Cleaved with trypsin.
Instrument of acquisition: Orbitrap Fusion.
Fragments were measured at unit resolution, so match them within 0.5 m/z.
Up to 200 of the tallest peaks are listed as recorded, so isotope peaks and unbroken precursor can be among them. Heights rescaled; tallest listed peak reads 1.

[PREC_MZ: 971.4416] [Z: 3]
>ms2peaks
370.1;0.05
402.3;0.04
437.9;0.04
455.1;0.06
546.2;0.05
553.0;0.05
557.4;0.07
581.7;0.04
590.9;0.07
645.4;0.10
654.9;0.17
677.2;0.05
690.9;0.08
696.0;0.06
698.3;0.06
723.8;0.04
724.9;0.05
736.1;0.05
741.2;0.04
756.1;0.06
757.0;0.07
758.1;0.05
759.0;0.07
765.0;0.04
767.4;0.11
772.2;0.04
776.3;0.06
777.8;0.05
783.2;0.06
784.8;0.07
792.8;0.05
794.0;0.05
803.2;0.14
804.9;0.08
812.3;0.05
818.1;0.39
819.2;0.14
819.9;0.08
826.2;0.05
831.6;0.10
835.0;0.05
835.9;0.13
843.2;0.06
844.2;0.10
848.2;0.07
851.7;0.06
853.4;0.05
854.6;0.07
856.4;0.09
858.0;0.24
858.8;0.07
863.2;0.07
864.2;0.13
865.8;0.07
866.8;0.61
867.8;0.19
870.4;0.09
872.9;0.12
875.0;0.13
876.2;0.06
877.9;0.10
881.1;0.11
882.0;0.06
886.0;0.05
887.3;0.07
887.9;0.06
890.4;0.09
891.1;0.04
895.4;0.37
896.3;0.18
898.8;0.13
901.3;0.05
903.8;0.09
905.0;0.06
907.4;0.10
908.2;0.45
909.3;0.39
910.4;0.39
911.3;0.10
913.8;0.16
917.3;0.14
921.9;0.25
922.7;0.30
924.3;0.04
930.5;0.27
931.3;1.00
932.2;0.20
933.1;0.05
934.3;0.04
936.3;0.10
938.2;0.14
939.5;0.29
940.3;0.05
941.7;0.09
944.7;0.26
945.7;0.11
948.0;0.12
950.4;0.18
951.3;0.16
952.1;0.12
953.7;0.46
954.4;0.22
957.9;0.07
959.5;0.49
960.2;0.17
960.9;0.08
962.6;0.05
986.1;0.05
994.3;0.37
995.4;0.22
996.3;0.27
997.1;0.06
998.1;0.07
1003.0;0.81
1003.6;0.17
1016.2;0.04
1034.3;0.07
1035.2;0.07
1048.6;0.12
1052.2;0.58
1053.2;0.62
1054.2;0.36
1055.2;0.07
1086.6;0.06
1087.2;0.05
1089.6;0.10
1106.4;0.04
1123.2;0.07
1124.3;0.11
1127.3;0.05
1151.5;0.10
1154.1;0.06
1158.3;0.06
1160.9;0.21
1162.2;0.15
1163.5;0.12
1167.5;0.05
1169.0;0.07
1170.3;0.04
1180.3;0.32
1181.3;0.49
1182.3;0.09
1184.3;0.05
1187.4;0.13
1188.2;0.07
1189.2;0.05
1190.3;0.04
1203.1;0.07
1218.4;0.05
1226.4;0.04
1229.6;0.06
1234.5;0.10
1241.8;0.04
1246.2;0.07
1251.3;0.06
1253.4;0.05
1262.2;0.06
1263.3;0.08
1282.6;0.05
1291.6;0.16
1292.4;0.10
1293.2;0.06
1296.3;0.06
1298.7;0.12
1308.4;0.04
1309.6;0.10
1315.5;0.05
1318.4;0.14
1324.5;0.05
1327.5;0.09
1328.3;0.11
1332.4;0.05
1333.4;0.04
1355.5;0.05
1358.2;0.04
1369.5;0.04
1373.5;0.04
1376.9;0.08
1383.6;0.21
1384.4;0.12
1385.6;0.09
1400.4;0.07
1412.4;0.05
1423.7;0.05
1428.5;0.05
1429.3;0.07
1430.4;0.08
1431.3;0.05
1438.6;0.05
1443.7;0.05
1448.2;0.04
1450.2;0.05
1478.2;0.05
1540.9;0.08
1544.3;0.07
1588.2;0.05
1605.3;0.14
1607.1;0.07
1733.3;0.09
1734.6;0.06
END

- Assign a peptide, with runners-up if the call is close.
  M(+15.99)VALFDHEEVGSDSAQGAGSPAM(+15.99)FDALK [98%]

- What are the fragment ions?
  908.2,y8
1052.2,y10
1180.3,y12
1308.4,y13
654.9,y13++
1187.4,b10
767.4,b14++
803.2,b15++
866.8,b16++
895.4,b17++
959.5,b19++
1003.0,b20++
1291.6,b25++
1383.6,b27++
921.9,b18-H2O++
950.4,b19-H2O++
1151.5,b23-H2O++
931.3,b18++ or a8
1188.2,b10 M+1